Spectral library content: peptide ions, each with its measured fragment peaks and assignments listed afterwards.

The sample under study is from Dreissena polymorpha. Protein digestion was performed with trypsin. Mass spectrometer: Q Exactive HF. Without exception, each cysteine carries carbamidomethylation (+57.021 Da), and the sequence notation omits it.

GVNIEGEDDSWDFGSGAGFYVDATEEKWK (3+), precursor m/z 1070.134
1061.558/100%
271.140/100% b3
1355.706/80%
790.424/54%
1006.486/51% y8
269.124/47%
891.461/36% y7
1472.712/34% y12
1268.610/32% y10
1061.075/30%
1105.545/29% y9
1612.849/25%
1744.849/25%
1745.820/22%
1349.734/22%
1601.769/22% y14 isotope
356.228/22% a4
1613.827/21%
228.135/21%
946.524/21%
358.209/21%
1312.706/20%
1600.760/20% y14
337.188/19%
1688.802/18% y15 isotope
1740.902/18%
354.212/18%
1145.575/17%
1052.553/16%
339.145/15%
333.191/15% y2
820.416/15% y6
382.208/15%
1049.544/14%
338.183/14%
384.223/14% b4
964.519/14%
1468.776/13%
1891.875/13% y17
749.392/13%
1687.796/13% y15
339.201/13%
930.470/12%
509.246/12%
620.302/12%
719.370/12% y5
815.421/12%
461.287/12% y3
1474.725/12%
590.329/11% y4
1556.787/11%
1372.724/11%
1416.687/11% y11 isotope
1273.620/11%
750.384/11%
929.497/10%
357.178/10% internal-NIE
2007.935/7%
1098.528/7%
1349.083/7%
1415.682/7% y11
860.381/7%
767.398/7%
1230.589/6%
ID confidence: 99%

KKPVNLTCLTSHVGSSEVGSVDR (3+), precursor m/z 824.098
992.463/100% y10
1461.714/77%
204.086/45%
1091.533/42% y11
1107.543/42% y21²⁺
175.119/29% y1
311.172/28% internal-PVN
213.053/25%
1258.646/24%
257.196/23% b2
731.364/21%
1009.480/19% y19²⁺
895.918/17% y17²⁺
1315.609/16% y13
632.340/16% y6
533.267/14% y5
1416.670/14% y14
197.128/13% internal-PV
1228.586/13% y12
935.436/13% y9
1431.663/8%
186.076/7%
240.171/7% b2-NH3
848.413/7% y8
1530.746/6%
690.876/6%
424.256/6% internal-PVNL
177.076/6%
1001.474/6%
801.406/6%
396.260/5%
1790.831/5% y17
1689.752/5%
1341.657/5%
676.379/5%
845.397/5% y16²⁺
700.348/4%
1259.619/4%
1099.047/4%
1059.525/4%
569.319/4% b10-H2O²⁺
200.139/4%
621.312/4%
629.817/4%
366.139/4%
ID confidence: 99%

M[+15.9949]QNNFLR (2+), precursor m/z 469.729
175.119/100% y1
663.356/86% y5
165.069/65%
84.045/41% immonium Q-NH3
136.076/36%
288.203/35% y2
549.311/32% y4
774.391/31% y6-NH3
86.097/31% immonium L/I
74.061/28%
435.271/28% y3
101.071/25% immonium Q
213.135/23%
120.081/23% immonium F
801.403/22%
791.414/21% y6
646.320/19%
212.103/15% b2-CH4SO
129.102/13%
411.698/11%
420.213/10%
259.074/10% b2-NH3
281.087/6%
184.072/6%
276.101/6% b2
802.383/6%
420.705/6%
84.081/6%
72.081/6%
130.065/6%
401.202/6%
87.056/6% immonium N
412.193/6%
110.072/5%
532.288/5% y4-NH3
86.060/5%
437.725/5%
229.094/5% internal-NN
158.092/5% y1-NH3
70.066/5%
515.258/5%
370.675/5%
88.040/4%
376.159/4% internal-NNF
757.349/4%
300.154/4%
452.213/4%
326.146/4% b3-CH4SO
195.076/4%
226.083/4%
395.130/4%
429.215/4%
337.174/4%
575.300/4%
298.114/4%
167.081/3%
201.087/3%
ID confidence: 99%